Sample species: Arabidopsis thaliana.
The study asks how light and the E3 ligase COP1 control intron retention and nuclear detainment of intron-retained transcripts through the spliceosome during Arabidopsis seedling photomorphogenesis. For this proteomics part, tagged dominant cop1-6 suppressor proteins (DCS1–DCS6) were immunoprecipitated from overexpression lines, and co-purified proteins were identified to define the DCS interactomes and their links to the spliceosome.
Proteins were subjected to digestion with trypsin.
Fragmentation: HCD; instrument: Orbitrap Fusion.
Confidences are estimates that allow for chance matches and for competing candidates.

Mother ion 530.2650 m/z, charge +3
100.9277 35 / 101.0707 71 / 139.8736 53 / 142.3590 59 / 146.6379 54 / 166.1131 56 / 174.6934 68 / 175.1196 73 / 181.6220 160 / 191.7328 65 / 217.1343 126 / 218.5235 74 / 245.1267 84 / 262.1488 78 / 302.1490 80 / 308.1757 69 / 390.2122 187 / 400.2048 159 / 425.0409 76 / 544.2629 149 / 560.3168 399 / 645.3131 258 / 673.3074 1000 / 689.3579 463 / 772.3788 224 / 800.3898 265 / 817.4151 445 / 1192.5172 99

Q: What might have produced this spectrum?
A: RWSNEVQEGIQSR, 99%

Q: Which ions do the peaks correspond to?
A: y1 (175.1196), y2 (262.1488), y3 (390.2122), y5 (560.3168), y6 (689.3579), y7 (817.4151), b4 (544.2629), b5 (673.3074), b6 (772.3788), y2-NH3 (245.1267), y7-NH3 (800.3898), y7-H2O²⁺ (400.2048), a5 (645.3131), immonium Q (101.0707)

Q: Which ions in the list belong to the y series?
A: y1, y2, y3, y5, y6 and y7.

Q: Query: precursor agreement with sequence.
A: m/z calculated: 530.2657. Resulting error: -1.4 ppm.

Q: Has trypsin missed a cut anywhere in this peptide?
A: The enzyme failed to cut after R1, giving a count of 1.